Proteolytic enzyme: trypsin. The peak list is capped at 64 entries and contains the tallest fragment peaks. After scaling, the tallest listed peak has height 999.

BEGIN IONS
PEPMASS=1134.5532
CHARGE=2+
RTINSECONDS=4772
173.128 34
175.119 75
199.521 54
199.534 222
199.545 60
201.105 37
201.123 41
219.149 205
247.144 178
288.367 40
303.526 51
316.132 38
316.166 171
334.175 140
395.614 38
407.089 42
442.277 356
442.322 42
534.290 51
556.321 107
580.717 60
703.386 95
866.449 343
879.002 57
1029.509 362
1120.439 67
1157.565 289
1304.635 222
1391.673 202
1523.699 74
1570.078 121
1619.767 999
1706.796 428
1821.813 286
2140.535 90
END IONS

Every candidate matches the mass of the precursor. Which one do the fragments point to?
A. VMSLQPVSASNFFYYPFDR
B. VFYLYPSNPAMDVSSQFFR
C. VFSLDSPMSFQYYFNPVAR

Best fit: C
The matched b and y ions number 1 for A, 2 for B and 14 for C.

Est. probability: 0.90
Ions assigned:
mz,ion
173.128,internal SL-CO
175.119,y(1)
201.123,internal SL
219.149,a(2)
247.144,b(2)
316.132,internal SPM
316.166,b(3)-H2O
334.175,b(3)
442.277,y(4)
556.321,y(5)
703.386,y(6)
866.449,y(7)
1029.509,y(8)
1157.565,y(9)
1304.635,y(10)
1391.673,y(11)
1619.767,y(13)
1706.796,y(14)
1821.813,y(15)